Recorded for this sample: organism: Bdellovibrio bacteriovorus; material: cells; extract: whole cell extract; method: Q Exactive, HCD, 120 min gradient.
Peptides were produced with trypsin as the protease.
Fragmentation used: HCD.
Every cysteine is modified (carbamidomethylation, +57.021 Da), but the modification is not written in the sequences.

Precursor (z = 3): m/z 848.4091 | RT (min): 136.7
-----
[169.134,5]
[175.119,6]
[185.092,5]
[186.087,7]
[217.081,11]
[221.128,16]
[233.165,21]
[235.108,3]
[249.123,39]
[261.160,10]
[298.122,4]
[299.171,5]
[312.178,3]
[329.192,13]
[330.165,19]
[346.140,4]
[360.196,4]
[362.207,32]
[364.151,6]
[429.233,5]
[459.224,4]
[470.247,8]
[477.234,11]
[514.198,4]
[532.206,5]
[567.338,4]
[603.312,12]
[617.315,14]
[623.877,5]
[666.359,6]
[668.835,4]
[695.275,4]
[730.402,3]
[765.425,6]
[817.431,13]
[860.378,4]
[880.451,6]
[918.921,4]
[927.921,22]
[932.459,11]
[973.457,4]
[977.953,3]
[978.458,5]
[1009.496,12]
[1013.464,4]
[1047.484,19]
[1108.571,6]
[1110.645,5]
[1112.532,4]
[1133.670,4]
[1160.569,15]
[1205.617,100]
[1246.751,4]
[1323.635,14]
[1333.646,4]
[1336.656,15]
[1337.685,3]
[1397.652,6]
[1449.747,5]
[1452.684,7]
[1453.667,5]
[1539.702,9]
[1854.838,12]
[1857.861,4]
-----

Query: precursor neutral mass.
Subtract 1.00728 from the m/z and multiply the result by 3: 2542.205 Da.

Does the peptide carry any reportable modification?
None.

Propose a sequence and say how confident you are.
IFSELVPSMSEYLDDSIFGTHR
Reliability: confident

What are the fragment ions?
y16²⁺ = 927.921 | a2 = 233.165 | y9 = 1047.484 | int SEL = 330.165 | y10 = 1160.569 | y11 = 1323.635 | y5 = 617.315 | y7 = 817.431 | y16 = 1854.838 | y8 = 932.459 | b4 = 477.234 | b2 = 261.160 | y13 = 1539.702 | y4 = 470.247 | y12 = 1452.684 | y1 = 175.119 | int FSE = 364.151 | int PSMSE = 532.206 | int SELV = 429.233 | int FSE-H2O = 346.140 | b4-H2O = 459.224 | int PSMSEY = 695.275 | y16-H2O²⁺ = 918.921 | y2 = 312.178 | y6 = 730.402

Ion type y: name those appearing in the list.
y1, y2, y4, y5, y6, y7, y8, y9, y10, y11, y12, y13 and y16.

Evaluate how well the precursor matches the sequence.
The mass error is +0.2 ppm, as the calculated m/z is 848.4089.

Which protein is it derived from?
Uncharacterized protein (Bd2680, Q6MJT8, Bdellovibrio bacteriovorus), residues 135 to 156.